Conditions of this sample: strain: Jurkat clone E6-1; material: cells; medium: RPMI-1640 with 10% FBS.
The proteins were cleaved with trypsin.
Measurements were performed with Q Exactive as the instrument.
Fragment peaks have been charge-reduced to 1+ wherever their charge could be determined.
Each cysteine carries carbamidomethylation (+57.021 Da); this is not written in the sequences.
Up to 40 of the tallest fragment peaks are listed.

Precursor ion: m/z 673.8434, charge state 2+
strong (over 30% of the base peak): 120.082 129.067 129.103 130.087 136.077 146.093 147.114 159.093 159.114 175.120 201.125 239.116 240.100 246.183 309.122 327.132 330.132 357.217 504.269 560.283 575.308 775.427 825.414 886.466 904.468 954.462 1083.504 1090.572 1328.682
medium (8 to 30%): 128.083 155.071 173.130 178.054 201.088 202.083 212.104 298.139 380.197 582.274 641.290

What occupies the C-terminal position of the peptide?
It is lysine (K).

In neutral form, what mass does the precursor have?
First m/z − 1.00728, then × 2: 1345.672 Da.

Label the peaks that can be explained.
147.11 is y1 | 246.18 is y2 | 504.27 is y4 | 575.31 is y5 | 775.43 is y7 | 904.47 is y8 | 1090.57 is y10 | 129.10 is y1-18 | 130.09 is y1-17 | 357.22 is y3-18 | 886.47 is y8-18 | 239.12 is b2-18 | 240.10 is b2-17 | 327.13 is b3-17 | 641.29 is b6-18 | 825.41 is b8-18 | 954.46 is b9-18 | 1083.50 is b10-18 | 173.13 is internal-SL-28 | 201.09 is internal-AE | 201.13 is internal-SL | 330.13 is internal-AEE

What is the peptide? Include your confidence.
QQSVESLAEEVK
Probability correct: 0.99

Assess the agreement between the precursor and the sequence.
With a calculated m/z of 673.8435, the error comes to -0.2 ppm.

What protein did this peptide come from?
Nesprin-2 (SYNE2, Q8WXH0), residues 2779 to 2790.

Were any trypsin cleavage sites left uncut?
None were missed.

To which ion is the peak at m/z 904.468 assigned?
m/z 904.468 is assigned as y8, that is, the last 8 residues (ESLAEEVK), charge 1+.